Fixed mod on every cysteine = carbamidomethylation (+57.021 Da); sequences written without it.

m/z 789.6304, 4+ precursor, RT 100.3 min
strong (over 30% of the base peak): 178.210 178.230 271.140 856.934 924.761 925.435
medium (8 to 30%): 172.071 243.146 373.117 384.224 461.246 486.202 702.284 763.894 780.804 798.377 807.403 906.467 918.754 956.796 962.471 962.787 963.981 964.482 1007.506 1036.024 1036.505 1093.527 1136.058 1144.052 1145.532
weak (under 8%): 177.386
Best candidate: NGVLPDCLTDGSDVVSDLEHEEMK[+114.0429]ILR (90%)
PTMs: a diglycine remnant of ubiquitin on K24 | Calculated mass: 3154.4911 Da | Share of listed intensity explained: 52% | Taxon: Homo sapiens | Neutral mass: 3154.492 Da | Order not fixed by the main ion series: N1-G2, P5-L8, D17-R27
Matched peaks:
b2	172.071
a3	243.146
b3	271.140
int. PDC	373.117
b4	384.224
int. LPDC	486.202
y11²⁺	763.894
y12²⁺	807.403
y13²⁺	856.934
y14²⁺	906.467
y23³⁺	924.761
y24³⁺	962.471
y15²⁺	963.981
y15²⁺ 13C	964.482
y16²⁺	1007.506
y17²⁺	1036.024
y18²⁺	1093.527
y19²⁺	1144.052

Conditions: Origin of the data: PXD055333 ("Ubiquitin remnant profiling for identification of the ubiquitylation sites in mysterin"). Species of origin: Homo sapiens. The digesting enzyme was trypsin. Peptides were fragmented with HCD and the spectra were recorded on Orbitrap Fusion Lumos.